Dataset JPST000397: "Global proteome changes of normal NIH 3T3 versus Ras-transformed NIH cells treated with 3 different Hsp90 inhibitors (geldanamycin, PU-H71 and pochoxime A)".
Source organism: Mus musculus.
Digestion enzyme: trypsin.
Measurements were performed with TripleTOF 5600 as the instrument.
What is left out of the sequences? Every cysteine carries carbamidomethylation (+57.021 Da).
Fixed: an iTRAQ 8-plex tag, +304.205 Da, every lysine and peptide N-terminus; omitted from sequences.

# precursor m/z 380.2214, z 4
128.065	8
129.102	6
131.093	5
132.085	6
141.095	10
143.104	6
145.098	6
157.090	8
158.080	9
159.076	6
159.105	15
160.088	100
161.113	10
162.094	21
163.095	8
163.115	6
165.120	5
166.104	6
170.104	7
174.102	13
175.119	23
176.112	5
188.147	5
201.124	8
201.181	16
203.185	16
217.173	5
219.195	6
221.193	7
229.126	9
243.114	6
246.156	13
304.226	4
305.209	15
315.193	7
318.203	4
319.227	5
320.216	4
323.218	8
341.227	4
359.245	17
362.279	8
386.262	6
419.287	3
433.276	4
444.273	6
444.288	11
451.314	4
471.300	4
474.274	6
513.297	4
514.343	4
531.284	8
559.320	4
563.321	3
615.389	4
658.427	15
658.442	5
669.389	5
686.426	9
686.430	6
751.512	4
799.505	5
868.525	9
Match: RPGAISTGDIAR, 0.99
Mods: only the fixed ones | Error: -4.2 ppm | Backbone bonds with an ion: 8 of 11 | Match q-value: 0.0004 | Protein match: Large ribosomal subunit protein uL3m (Mrpl3, Q99N95) | Organism: Mus musculus | Stretches of unproven order: R1-G3, S6-T7
Identified fragments: 175.119 [y1] | 229.126 [y2-NH3] | 246.156 [y2] | 341.227 [y3-H2O] | 359.245 [y3] | 474.274 [y4] | 531.284 [y5] | 615.389 [b3] | 658.427 [a4] | 669.389 [b4-NH3] | 686.426 [b4] | 799.505 [b5] | 868.525 [b6-H2O]